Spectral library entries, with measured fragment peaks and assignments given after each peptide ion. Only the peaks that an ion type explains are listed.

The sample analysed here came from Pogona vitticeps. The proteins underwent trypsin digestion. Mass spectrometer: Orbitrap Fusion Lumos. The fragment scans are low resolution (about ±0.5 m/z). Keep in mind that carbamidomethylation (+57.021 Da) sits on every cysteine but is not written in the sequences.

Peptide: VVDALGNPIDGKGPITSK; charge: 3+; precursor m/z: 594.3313
171.27	57	a_2
199.27	26	b_2
216.19	5	y_2-H2O
234.32	6	y_2
286.29	7	a_3
314.28	16	b_3
335.34	10	y_3
357.31	11	a_4
385.33	9	b_4
545.50	8	y_5
556.85	28	y_11++
602.46	21	y_6
614.10	20	y_12++
642.53	67	y_13++
669.29	5	b_7
698.98	23	y_14++
730.54	5	y_7
734.72	41	y_15++
774.62	5	b_16++
783.27	24	y_16-H2O++
787.52	23	y_8
791.95	79	y_16++
841.73	28	y_17++
902.52	33	y_9
1015.59	11	y_10
1094.67	7	y_11-H2O
1112.61	100	y_11
1226.68	9	y_12
1283.66	21	y_13
Match confidence: 0.99

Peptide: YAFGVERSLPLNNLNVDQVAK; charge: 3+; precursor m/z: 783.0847
207.16	29	a_2
614.28	30	y_11++
659.41	54	y_6
663.06	45	y_12++
731.65	42	b_13++
773.51	82	y_7
777.34	36	precursor-H2O+++
886.51	44	y_8
983.68	85	y_18++
1000.58	33	y_9
1023.52	94	b_9
1057.34	100	y_19++
1092.79	33	y_20++
1114.59	47	y_10
Match confidence: 0.99